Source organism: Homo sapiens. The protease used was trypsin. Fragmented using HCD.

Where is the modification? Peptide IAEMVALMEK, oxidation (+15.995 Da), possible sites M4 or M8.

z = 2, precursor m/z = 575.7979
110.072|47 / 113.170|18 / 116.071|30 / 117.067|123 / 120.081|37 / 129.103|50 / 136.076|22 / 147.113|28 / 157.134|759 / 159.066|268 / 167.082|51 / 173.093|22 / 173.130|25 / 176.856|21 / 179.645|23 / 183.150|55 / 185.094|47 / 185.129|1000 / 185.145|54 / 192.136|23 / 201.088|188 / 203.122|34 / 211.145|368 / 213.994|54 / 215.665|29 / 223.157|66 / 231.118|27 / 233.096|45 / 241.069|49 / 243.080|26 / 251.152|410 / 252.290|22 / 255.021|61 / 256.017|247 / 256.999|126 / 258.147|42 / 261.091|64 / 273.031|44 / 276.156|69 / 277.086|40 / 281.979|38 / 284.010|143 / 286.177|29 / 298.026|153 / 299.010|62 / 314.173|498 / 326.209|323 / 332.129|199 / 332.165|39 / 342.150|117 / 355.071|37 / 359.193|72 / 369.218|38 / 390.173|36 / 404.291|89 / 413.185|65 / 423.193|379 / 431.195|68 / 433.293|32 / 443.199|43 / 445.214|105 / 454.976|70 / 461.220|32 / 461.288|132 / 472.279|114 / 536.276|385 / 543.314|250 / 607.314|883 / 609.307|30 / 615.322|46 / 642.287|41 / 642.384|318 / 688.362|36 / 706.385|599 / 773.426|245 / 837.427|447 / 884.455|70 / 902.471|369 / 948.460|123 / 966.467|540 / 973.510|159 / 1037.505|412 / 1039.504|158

The peptide is IAEMVALM(+15.99)EK; the site is M8. y4 at 536.276, y5 at 607.314 and y6 at 706.385: consistent with M8, not with M4.

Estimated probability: 99%
Ions assigned: 147.113 is y1 | 276.156 is y2 | 423.193 is y3 | 536.276 is y4 | 607.314 is y5 | 706.385 is y6 | 837.427 is y7 | 966.467 is y8 | 1037.505 is y9 | 185.129 is b2 | 314.173 is b3 | 445.214 is b4 | 615.322 is b6 | 129.103 is y1-H2O | 258.147 is y2-H2O | 359.193 is y3-CH4SO | 472.279 is y4-CH4SO | 543.314 is y5-CH4SO | 642.384 is y6-CH4SO | 773.426 is y7-CH4SO | 902.471 is y8-CH4SO | 948.460 is y8-H2O | 973.510 is y9-CH4SO | 157.134 is a2 | 286.177 is a3 | 173.093 is internal-AE-CO | 201.088 is internal-AE | 203.122 is internal-MV-CO | 231.118 is internal-MV | 233.096 is internal-EM-CO | 243.080 is internal-EM-H2O | 261.091 is internal-EM | 277.086 is internal-M(+15.99)E | 332.129 is internal-AEM | 332.165 is internal-ALM(+15.99) | 390.173 is internal-LM(+15.99)E | 431.195 is internal-AEMV